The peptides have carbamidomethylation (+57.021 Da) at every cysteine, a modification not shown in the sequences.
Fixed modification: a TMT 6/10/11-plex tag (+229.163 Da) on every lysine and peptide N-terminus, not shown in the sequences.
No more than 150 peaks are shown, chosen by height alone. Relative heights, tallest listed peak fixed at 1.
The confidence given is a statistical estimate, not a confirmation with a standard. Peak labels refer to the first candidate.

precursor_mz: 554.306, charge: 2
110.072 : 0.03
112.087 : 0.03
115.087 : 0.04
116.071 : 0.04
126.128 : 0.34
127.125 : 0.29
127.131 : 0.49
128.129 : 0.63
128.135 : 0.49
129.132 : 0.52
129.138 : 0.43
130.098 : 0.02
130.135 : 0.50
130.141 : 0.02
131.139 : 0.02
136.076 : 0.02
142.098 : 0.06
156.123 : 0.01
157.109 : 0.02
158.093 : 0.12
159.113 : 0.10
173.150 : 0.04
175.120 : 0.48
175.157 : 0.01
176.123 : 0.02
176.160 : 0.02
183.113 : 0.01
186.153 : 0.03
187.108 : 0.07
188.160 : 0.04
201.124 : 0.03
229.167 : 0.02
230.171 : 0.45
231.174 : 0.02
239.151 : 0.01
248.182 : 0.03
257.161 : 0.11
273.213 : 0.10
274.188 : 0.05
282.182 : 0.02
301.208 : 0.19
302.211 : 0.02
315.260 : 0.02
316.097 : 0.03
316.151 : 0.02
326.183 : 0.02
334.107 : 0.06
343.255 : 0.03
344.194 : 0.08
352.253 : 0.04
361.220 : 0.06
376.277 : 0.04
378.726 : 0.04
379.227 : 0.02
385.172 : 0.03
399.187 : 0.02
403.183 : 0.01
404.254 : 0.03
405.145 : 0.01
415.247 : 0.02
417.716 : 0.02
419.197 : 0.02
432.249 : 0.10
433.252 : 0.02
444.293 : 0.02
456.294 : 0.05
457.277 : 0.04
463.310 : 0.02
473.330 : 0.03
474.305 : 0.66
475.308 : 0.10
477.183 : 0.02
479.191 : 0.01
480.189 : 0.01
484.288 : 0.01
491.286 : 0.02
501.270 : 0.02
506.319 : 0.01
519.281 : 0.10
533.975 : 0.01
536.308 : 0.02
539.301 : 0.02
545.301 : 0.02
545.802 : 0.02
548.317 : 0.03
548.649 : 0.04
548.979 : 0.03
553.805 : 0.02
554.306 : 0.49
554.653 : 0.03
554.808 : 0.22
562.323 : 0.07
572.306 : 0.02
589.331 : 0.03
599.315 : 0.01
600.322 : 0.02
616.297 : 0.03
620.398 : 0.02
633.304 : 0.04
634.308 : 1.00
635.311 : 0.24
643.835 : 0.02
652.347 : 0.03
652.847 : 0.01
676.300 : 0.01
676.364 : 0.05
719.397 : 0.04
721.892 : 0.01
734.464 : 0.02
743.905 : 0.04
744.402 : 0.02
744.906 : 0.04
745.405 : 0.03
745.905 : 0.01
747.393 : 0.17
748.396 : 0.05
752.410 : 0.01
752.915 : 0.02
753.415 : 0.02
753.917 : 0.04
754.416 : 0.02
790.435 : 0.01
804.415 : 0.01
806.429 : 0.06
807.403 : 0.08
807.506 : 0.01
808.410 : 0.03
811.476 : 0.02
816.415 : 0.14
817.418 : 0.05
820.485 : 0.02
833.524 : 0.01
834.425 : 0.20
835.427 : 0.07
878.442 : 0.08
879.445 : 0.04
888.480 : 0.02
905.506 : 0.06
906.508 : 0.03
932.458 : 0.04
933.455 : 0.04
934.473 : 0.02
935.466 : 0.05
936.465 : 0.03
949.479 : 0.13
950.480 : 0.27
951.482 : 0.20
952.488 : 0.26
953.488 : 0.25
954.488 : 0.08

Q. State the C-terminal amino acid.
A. Arginine (R)

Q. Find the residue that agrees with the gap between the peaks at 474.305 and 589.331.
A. Here the gap is 115.026, a match for asparagine (N) with deamidation with its residue mass of 115.027.

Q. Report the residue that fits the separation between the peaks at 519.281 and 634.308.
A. gap=115.027; residue=asparagine (N) with deamidation; residue mass=115.027

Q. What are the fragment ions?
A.
Imm-R-NH3 112.087
reporter ion 126.128
reporter ion 127.125
reporter ion 127.131
reporter ion 128.129
reporter ion 128.135
reporter ion 129.132
reporter ion 129.138
reporter ion 130.135
reporter ion 130.141
reporter ion 131.139
y1-H2O 157.109
y1-NH3 158.093
int(SV-CO) 159.113
y1 175.120
y1 isotope 176.123
int(IS-H2O) 183.113
int(SV) 187.108
int(IS) 201.124
cleaved tag 230.171
cleaved tag isotope 231.174
y2-NH3 257.161
a1 273.213
y2 274.188
b1 301.208
b1 isotope 302.211
int(MSN(deam)-H2O) 316.097
int(SN(deam)I) 316.151
int(MSN(deam)) 334.107
y3-NH3 344.194
y3 361.220
int(SN(deam)IS) 403.183
a2 404.254
b2 432.249
b2 isotope 433.252
y4-H2O 456.294
y4-NH3 457.277
y4 474.305
y4 isotope 475.308
a3 491.286
b3-H2O 501.270
b3 519.281
precursor-H2O 2+ 545.301
precursor 2+ 554.306
precursor 2+ isotope 554.808
y5-NH3 572.306
y5 589.331
b4-H2O 616.297
b4 634.308
b4 isotope 635.311
y6 676.364
a5 719.397
b5 747.393
b5 isotope 748.396
a6 806.429
y7 807.403
y7 isotope 808.410
b6-H2O 816.415
b6-H2O isotope 817.418
b6 834.425
b6 isotope 835.427

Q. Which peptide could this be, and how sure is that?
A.
#1 AMSN(deam)ISVR: 99%

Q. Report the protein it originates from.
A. Plexin-B2 (Plxnb2, B2RXS4), residues 124 to 131.

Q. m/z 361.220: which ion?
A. For m/z 361.220, the assignment is y3: the last 3 residues (SVR), charge 1+.